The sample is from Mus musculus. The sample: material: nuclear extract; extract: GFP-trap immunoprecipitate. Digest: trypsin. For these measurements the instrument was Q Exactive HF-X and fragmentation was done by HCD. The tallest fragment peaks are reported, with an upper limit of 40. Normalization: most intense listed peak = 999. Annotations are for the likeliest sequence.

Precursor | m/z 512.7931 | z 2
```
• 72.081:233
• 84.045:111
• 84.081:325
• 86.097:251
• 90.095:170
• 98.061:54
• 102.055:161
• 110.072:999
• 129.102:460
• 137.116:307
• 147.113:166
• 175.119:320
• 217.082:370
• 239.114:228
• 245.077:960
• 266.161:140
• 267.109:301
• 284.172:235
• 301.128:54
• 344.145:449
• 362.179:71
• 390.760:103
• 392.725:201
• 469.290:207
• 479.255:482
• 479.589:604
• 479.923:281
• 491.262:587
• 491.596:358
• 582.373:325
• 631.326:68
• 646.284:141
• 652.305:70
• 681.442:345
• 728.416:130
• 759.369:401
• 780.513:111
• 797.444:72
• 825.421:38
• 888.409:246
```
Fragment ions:
72.081: Imm-V
84.045: Imm-E-18
84.081: Imm-K-17
86.097: Imm-L/I
102.055: Imm-E
110.072: Imm-H
129.102: y1-18
147.113: y1
217.082: a2
245.077: b2
266.161: y2-18
284.172: y2
344.145: b3
390.760: y7(2+)
469.290: y4
582.373: y5
681.442: y6
780.513: y7
Potential peptides:
- DEVVLGKHK | 0.99
Molecular formula: C45H77N13O14
Calculated mass: 1023.5713 Da
Intensity explained: 53%
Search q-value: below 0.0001